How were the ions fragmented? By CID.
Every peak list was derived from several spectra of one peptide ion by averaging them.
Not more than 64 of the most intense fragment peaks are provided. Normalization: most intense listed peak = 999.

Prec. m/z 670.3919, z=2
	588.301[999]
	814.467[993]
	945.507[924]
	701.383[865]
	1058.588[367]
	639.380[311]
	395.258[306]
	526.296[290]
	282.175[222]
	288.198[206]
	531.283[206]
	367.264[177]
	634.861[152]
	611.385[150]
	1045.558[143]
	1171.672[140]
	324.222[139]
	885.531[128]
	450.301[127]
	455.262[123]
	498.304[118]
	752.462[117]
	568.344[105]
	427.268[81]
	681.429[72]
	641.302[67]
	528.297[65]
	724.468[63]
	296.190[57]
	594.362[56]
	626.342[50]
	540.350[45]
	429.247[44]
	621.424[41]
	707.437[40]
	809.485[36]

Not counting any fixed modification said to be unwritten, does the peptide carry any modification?
No, nothing to report.

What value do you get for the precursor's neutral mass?
1338.769 Da, i.e. (m/z − 1.00728) × 2.

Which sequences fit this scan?
#1 APLLMLLGGADLR: 99%

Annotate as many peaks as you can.
| m/z | ion |
|---|---|
| 282.175 | b3 |
| 288.198 | y2 |
| 324.222 | PLL internal |
| 367.264 | a4 |
| 395.258 | b4 |
| 455.262 | PLLM internal |
| 498.304 | a5 |
| 526.296 | b5 |
| 531.283 | y5 |
| 568.344 | PLLML internal |
| 588.301 | y6 |
| 611.385 | a6 |
| 626.342 | y12-NH3++ |
| 634.861 | y12++ |
| 639.380 | b6 |
| 681.429 | PLLMLL internal |
| 701.383 | y7 |
| 724.468 | a7 |
| 752.462 | b7 |
| 809.485 | b8 |
| 814.467 | y8 |
| 945.507 | y9 |
| 1058.588 | y10 |
| 1171.672 | y11 |

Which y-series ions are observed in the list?
y2, y5, y6, y7, y8, y9, y10, y11 and y12.